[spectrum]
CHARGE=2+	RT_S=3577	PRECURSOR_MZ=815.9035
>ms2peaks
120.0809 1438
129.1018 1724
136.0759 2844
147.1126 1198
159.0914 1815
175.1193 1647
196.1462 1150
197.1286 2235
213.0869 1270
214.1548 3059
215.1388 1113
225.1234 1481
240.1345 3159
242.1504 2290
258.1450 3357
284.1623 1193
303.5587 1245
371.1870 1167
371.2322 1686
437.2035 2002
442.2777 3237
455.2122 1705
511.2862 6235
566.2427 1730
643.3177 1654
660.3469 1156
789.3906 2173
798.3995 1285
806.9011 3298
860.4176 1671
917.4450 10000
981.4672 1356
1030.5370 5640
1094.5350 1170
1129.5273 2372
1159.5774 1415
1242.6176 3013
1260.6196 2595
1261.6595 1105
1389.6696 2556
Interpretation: QLETELGAEW[Dioxidation]PGLR
Est. probability: 90%
Molecular formula: C71H111N19O25; Precursor error: -4.5 ppm; Bond coverage: 10 of 13; Protein: Sepiapterin reductase (SPR, Q17QK8); Residues the ladder does not order: Q1-L2, P11-L13
Fragment assignments:
y1	175.12
y4	442.28
y5	660.35
y6	789.39
y7	860.42
y8	917.45
y9	1030.54
y10	1159.58
y11	1260.62
y12	1389.67
b2	242.15
y5-NH3	643.32
y11-H2O	1242.62
b2-NH3	225.12
b4-NH3	455.21
a2	214.15
parent-H2O++	806.90
W immonium	159.09

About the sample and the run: The biological material was derived from Bos taurus. Conditions of this sample: strain: German Holstein; material: kidney cortex and medulla; medium: total mixed ration, 15% crude protein. Protein cleavage by trypsin. Analysis was carried out on Q Exactive HF.